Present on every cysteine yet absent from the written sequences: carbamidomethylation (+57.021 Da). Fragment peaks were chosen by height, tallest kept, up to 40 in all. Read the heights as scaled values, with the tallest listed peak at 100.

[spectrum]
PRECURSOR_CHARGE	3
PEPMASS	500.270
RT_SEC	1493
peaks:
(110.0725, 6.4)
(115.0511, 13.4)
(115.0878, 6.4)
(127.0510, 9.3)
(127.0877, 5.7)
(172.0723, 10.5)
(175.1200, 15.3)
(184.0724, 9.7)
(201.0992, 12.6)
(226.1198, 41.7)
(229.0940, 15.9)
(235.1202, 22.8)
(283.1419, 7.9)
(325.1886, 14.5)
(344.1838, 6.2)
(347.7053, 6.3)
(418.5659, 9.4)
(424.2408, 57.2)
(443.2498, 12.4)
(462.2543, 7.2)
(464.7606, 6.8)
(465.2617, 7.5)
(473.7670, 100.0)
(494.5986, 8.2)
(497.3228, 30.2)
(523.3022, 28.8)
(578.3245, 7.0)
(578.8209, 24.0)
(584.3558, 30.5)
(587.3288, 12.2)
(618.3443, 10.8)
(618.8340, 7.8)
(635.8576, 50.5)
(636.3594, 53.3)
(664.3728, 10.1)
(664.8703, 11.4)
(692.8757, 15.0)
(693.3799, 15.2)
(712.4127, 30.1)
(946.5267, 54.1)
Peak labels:
473.7670,y8++
946.5267,y8+
636.3594,y11++ iso1
635.8576,y11++
226.1198,internal-PQ
584.3558,y5+
497.3228,y4+
712.4127,y6+
523.3022,y9++
578.8209,y10-NH3++
235.1202,internal-PH
229.0940,b4+
175.1200,y1+
693.3799,y13++ iso1
692.8757,y13++
325.1886,internal-PQV
115.0511,b2+
201.0992,a4+
443.2498,y12+++
587.3288,y10++
664.8703,y12++ iso1
172.0723,b3+
664.3728,y12++
494.5986,precursor-NH3+++
283.1419,internal-GPQ
465.2617,y8-H2O++ iso1
462.2543,y13+++
578.3245,y10-H2O++
464.7606,y8-H2O++
110.0725,immonium H
347.7053,y6-H2O++
Peptide call: GGGGPQVPHQSPPKR
Confidence: confident, 99%
Modifications: none
Protein's organism: Homo sapiens
Observed mass: 1497.788 Da
Order taken from the database: P8-H9, P12-K14

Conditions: Derived from Homo sapiens. For these spectra the fragmentation method was HCD.